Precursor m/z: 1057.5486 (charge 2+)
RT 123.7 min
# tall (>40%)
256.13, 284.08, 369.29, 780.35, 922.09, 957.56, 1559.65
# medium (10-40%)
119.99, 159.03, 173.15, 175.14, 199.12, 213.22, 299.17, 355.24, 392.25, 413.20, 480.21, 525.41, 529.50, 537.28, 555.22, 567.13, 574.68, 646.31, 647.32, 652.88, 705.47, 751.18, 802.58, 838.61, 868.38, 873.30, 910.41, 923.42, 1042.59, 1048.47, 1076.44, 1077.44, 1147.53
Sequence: SLAPWPVSEAMADIVTSALR, very high, 99%
PTMs: none; Formula: C94H152N24O29S; Calculated monoisotopic mass: 2113.0878 Da; Error: -2.4 ppm; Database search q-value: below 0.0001; Order not fixed by the main ion series: S1-L2, P6-V7, M11-I14, V15-L19
Ions assigned: 159.03: immonium W | 173.15: a2+ | 175.14: y1+ | 369.29: b4+ | 537.28: b5-H2O+ | 555.22: b5+ | 574.68: y11++ | 646.31: y6+ | 751.18: b7+ | 780.35: y15++ | 838.61: b8+ | 873.30: y16++ | 922.09: y17++ | 957.56: y18++ | 1048.47: prec-H2O++ | 1076.44: y10+ | 1077.44: y10+ isotope | 1147.53: y11+ | 1559.65: y15+

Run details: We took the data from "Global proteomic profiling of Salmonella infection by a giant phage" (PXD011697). organism=Salmonella phage SPN3US. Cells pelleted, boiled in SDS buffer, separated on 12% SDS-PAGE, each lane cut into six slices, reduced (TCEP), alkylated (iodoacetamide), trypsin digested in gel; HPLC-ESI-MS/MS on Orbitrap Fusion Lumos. Sample details: material: cells; medium: M9CA medium with glucose. The peptides result from digestion with trypsin. What were the spectra measured on? Orbitrap Fusion Lumos. Expect fragment mass errors of up to 0.5 m/z.